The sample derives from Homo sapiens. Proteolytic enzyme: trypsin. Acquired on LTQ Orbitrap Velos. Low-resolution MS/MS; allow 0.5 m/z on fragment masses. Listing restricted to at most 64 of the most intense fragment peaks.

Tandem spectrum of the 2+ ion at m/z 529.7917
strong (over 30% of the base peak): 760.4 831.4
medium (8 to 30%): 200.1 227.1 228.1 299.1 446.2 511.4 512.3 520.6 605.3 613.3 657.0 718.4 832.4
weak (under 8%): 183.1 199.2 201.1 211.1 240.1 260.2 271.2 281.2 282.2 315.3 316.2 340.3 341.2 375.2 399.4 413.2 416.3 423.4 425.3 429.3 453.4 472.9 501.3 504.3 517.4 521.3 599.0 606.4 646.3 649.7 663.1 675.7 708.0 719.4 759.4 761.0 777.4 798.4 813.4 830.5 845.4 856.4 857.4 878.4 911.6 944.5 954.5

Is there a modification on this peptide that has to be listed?
Yes, modified as follows: a heavy SILAC label on R9.

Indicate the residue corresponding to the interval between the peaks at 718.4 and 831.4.
gap=113.0; residue=leucine or isoleucine (L/I); residue mass=113.1

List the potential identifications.
INLAFMSTR[Label:13C(6)], 95%

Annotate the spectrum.
a(2) = 200.1, b(2)-17 = 211.1, b(2) = 228.1, y(2) = 282.2, y(7)^2+ = 416.3, prec-18^2+ = 520.6, y(6) = 718.4, y(6) M+1 = 719.4, b(7)-18 = 759.4, b(7)-17 = 760.4, b(7) = 777.4, y(7) = 831.4, y(7) M+1 = 832.4

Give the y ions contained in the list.
y2, y6 and y7.

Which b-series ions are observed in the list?
b2 and b7.

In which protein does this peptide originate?
Autophagy-related protein 13 (ATG13, O75143), residues 191 to 199.

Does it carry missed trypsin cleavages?
Zero.